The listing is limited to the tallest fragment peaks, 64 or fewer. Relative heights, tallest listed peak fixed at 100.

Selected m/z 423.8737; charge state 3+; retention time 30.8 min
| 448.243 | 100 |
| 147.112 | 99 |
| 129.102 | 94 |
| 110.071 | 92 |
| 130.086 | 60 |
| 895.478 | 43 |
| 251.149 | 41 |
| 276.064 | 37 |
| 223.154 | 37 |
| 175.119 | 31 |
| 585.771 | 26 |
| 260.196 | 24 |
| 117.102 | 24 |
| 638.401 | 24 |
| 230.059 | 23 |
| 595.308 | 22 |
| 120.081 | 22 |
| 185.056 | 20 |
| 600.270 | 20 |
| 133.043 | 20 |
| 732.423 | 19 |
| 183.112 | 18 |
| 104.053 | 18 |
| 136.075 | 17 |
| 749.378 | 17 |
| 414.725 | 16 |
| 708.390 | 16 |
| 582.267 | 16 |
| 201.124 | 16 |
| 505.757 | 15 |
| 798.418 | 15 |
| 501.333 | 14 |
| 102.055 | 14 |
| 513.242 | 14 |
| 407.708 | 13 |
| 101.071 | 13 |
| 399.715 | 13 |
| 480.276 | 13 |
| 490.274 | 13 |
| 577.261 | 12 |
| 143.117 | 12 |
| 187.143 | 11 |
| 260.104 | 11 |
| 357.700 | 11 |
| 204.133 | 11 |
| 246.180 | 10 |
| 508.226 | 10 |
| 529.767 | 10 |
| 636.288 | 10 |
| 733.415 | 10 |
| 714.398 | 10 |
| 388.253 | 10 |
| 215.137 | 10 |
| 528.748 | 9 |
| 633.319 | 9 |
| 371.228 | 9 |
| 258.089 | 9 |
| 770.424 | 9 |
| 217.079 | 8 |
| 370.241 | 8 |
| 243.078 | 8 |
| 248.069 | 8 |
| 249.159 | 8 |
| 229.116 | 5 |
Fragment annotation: {"147.112": "y1 +K", "260.196": "y2 +L", "388.253": "y3 +Q", "501.333": "y4 +I", "638.401": "y5 +H", "798.418": "y6 +C[+57.0215]", "399.715": "y6++", "895.478": "y7 +P", "448.243": "y7++", "505.757": "y8++ +D", "585.771": "y9++ +C[+57.0215]", "260.104": "b2 +VC[+57.0215]", "129.102": "y1-H2O", "130.086": "y1-NH3", "370.241": "y3-H2O", "371.228": "y3-NH3", "577.261": "y9-NH3++", "248.069": "int C[+57.0215]D-CO", "258.089": "int PC[+57.0215]", "276.064": "int C[+57.0215]D", "636.288": "int PC[+57.0215]HIQ", "749.378": "int PC[+57.0215]HIQL", "101.071": "Q immonium", "110.071": "H immonium", "133.043": "C(cam) immonium"}
Best candidate: VC[+57.0215]DPC[+57.0215]HIQLK (99%)
PTMs: carbamidomethylation on C2 and carbamidomethylation on C5
Molecular formula: C53H88N16O16S2
Calculated mass: 1268.6006 Da
Matched intensity: 56%
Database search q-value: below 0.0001
Protein's organism: Nasonia vitripennis
Neutral mass: 1268.599 Da
Looks chimeric with: HIDFSVK, charge 2, m/z 423.23; its peaks: y2 246.180, b2 251.149, y4 480.276, b4 513.242, y5 595.308, b5 600.270, y6 708.390

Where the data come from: Sample from Nasonia vitripennis. Digested with trypsin. Analysis was carried out on Q Exactive HF.